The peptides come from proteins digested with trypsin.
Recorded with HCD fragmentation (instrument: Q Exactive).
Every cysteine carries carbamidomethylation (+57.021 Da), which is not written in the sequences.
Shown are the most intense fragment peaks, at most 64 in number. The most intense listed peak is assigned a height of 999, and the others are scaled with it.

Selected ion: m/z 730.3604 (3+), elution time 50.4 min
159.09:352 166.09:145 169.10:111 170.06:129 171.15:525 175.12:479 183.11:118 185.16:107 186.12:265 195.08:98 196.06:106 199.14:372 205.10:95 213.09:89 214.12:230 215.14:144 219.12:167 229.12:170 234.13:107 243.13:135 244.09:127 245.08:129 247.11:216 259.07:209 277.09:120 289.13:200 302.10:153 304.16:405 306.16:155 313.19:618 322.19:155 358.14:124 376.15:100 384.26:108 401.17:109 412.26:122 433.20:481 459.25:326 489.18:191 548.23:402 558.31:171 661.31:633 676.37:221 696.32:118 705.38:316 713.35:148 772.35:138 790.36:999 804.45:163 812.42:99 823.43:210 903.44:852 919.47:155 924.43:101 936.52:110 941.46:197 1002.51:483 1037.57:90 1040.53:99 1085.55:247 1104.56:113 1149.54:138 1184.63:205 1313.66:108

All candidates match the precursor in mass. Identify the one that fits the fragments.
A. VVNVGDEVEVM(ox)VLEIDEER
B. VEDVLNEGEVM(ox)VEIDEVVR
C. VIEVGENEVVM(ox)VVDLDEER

Best fit: A

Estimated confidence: 99%
Interpreted peaks: a2 = 171.15; y1 = 175.12; int(VN-CO) = 186.12; b2 = 199.14; int(VN) = 214.12; int(LE-CO) = 215.14; int(VM(ox)-CO) = 219.12; int(EV) = 229.12; int(LE) = 243.13; int(DE) = 245.08; int(VM(ox)) = 247.11; int(GDE) = 302.10; y2 = 304.16; b3 = 313.19; int(EVM(ox)-H2O) = 358.14; int(EVM(ox)) = 376.15; a4 = 384.26; int(VGDE) = 401.17; b4 = 412.26; y3 = 433.20; y4 = 548.23; y5 = 661.31; b7-NH3 = 696.32; b7 = 713.35; y6-H2O = 772.35; y6 = 790.36; b8 = 812.42; y7 = 903.44; b9-NH3 = 924.43; b9 = 941.46; y8 = 1002.51; b10 = 1040.53; y9-CH4SO = 1085.55; y9 = 1149.54; y11-CH4SO = 1313.66
Another precursor seems to contribute: WFNEEKGFGFITQDNGGADVFVHFR [z=4] - y2 = 322.19; y3 = 459.25; y4 = 558.31; y5 = 705.38; y6 = 804.45; y7 = 919.47; y10 = 1104.56